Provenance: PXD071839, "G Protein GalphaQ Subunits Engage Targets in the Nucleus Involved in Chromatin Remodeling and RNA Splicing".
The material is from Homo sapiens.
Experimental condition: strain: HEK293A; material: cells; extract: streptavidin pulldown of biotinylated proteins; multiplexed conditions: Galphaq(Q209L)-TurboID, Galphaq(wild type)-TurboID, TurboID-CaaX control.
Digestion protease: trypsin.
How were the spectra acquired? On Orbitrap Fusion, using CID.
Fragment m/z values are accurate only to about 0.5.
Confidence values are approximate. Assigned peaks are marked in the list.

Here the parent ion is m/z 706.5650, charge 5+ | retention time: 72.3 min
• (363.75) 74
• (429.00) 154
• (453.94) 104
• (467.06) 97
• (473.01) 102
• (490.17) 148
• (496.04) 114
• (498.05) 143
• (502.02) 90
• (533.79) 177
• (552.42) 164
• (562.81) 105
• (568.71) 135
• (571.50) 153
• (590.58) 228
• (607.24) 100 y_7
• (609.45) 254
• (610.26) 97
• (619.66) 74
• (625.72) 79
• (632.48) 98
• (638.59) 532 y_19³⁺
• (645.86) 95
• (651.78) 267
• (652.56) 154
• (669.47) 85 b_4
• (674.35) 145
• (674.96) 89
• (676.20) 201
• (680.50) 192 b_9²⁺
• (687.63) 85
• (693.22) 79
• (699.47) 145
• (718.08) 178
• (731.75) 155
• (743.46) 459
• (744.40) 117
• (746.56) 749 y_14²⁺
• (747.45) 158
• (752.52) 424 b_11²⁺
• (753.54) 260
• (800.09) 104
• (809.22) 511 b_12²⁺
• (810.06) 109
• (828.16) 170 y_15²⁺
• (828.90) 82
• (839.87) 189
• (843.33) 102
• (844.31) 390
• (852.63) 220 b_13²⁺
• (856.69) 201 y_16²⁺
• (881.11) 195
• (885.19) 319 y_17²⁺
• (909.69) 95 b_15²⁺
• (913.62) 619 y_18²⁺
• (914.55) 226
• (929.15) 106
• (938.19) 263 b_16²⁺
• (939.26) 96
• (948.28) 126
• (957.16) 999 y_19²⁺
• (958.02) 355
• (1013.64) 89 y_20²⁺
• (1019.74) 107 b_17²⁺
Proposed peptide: [+304.2071]-YGSGGGSK[+304.2071]GGSISGGGYGSGGGK[+304.2071]HSSGGGSR [99%]
PTMs: a TMTpro tag on the N-terminus, a TMTpro tag on K8 and a TMTpro tag on K23; Monoisotopic mass: 3527.7923 Da; Source protein: Keratin, type II cytoskeletal 2 epidermal (KRT2, P35908); Residues: 573-603; Taxon: Homo sapiens; Measured neutral mass: 3527.789 Da; Residues the ladder does not order: Y1-G4, G5-G9, G10-S11, G18-H24, S25-R31